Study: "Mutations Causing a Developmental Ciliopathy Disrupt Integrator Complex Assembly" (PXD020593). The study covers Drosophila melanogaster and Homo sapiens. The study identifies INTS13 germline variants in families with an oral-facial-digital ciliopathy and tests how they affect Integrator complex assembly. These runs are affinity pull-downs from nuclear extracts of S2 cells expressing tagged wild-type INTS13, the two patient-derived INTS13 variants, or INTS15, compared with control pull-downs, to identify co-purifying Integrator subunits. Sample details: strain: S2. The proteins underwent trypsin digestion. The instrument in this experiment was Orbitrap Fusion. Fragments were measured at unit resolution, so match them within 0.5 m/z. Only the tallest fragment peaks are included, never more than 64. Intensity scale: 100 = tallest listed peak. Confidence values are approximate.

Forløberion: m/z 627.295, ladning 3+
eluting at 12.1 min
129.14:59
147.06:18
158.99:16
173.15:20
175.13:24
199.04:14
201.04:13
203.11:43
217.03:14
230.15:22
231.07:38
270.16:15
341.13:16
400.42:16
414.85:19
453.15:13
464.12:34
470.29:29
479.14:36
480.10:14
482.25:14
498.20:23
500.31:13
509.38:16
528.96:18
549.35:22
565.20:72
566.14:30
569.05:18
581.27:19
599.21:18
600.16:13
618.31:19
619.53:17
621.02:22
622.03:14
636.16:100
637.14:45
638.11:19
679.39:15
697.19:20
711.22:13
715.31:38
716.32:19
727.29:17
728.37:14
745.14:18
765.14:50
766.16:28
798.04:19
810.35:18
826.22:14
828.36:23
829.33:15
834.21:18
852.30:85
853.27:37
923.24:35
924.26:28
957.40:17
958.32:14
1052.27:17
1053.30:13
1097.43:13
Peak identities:
- y1, 175.13
- y3, 464.12
- y4, 565.20
- y5, 636.16
- y6, 765.14
- y7, 852.30
- y8, 923.24
- y9, 1052.27
- y13 2+, 711.22
- b2, 231.07
- b7, 715.31
- b8, 828.36
- b8 2+, 414.85
- b9, 957.40
- b9 2+, 479.14
- b8-H2O, 810.35
- b9-H2O 2+, 470.29
- b11-H2O 2+, 549.35
- a2, 203.11
- y4 13C, 566.14
- y5 13C, 637.14
- b7 13C, 716.32
- y6 13C, 766.16
- b8 13C, 829.33
- y7 13C, 853.27
- y9 13C, 1053.30
Best match: TETKPASIEASEATC[Carbamidomethyl]ER
Est. probability: 99%
Chemical formula: C75H126N22O32S
Calculated monoisotopic mass: 1878.8629 Da
Share of listed intensity explained: 57%
Bonds covered: 11 of 16
Taxon: Drosophila melanogaster
Order taken from the database: T1-E2, T3-K4, P5-S7, C15-E16